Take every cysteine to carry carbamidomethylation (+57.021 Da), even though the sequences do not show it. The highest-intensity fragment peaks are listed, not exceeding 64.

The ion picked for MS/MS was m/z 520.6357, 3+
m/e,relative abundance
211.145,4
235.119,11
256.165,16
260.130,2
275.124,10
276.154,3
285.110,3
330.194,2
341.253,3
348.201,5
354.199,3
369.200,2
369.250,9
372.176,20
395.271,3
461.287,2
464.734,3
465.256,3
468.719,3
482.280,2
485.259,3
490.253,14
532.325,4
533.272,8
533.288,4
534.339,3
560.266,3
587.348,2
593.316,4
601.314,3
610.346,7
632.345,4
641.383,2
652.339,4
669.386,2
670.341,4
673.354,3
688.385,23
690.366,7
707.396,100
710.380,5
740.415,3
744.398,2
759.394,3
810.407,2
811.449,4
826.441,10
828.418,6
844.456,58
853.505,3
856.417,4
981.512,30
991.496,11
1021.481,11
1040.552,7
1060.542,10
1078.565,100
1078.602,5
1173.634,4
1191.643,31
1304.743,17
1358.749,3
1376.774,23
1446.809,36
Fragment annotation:
369.200 → y3 +GHR
482.280 → y4 +I
610.346 → y5 +Q
707.396 → y6 +P
354.199 → y6²⁺
844.456 → y7 +H
981.512 → y8 +H
1078.565 → y9 +P
1191.643 → y10 +L
1304.743 → y11 +L
688.385 → y12²⁺ +A
1446.809 → y13 +A
256.165 → b3 +IAA
369.250 → b4 +L
853.505 → b8
1078.602 → b10 +PQ
465.256 → y4-NH3
593.316 → y5-NH3
690.366 → y6-NH3
1358.749 → y12-NH3
587.348 → b11-H2O²⁺
341.253 → a4
211.145 → internal LP
235.119 → internal PH
275.124 → internal HH
348.201 → internal LPH
372.176 → internal PHH
461.287 → internal LLPH
485.259 → internal LPHH
ID: IAALLPHHPQIGHR (almost certain)
Mods: none
Elemental formula: C71H114N24O16
Intensity explained: 74%
Cleavages seen: 11 of 13
From protein: DNA-directed RNA polymerase subunit beta' (rpoC, Q9AAU1)
Precursor neutral mass: 1558.885 Da
Stretches of unproven order: G12-R14

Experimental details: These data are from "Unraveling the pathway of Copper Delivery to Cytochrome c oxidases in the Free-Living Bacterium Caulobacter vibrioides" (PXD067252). Sample source (organism): Caulobacter vibrioides NA1000. Washed cell pellets lysed by pressure disruption with 0.01% SDS; FASP with DTT/iodoacetamide and overnight trypsin digestion; nanoElute C18 25 cm nano-LC coupled to timsTOF Pro, DDA-PASEF, Mascot search. The enzyme used for digestion was trypsin. The mass spectrometer used for acquisition was timsTOF Pro.